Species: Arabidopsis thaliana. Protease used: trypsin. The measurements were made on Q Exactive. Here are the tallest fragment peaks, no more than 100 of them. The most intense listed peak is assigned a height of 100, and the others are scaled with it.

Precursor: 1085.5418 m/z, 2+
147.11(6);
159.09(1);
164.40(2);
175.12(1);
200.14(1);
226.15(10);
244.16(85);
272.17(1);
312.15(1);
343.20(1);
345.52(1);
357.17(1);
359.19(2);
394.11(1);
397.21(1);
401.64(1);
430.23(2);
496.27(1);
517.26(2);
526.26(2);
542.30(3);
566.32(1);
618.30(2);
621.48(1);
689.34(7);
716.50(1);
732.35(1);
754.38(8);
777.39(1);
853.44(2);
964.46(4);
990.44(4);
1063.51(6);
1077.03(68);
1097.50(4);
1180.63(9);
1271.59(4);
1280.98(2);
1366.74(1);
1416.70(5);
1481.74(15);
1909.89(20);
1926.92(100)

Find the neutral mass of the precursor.
That works out to 2169.069 Da: (m/z − 1.00728) × 2.

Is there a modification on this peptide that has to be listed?
No reportable modification.

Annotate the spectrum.
b18 at 1926.92, y2 at 244.16, p-NH3²⁺ at 1077.03, b18-NH3 at 1909.89, b13 at 1481.74, y2-H2O at 226.15, b11 at 1180.63, b7 at 754.38, y7 at 689.34, y1 at 147.11, y13 at 1416.70, y9 at 990.44, b5 at 542.30, b8 at 853.44, y5 at 517.26, y6 at 618.30, y3 at 359.19, y4 at 430.23, a2 at 200.14, b13-H2O²⁺ at 732.35, immonium W at 159.09, int. PDV at 312.15

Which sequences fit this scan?
#1 QVSARPDVVEVWDATSADPK (0.99)

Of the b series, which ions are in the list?
b5, b7, b8, b11, b13 and b18.

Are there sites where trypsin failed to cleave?
No, none.

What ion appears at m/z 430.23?
That peak, m/z 430.23, is y4: the last 4 residues (ADPK), charge 1+.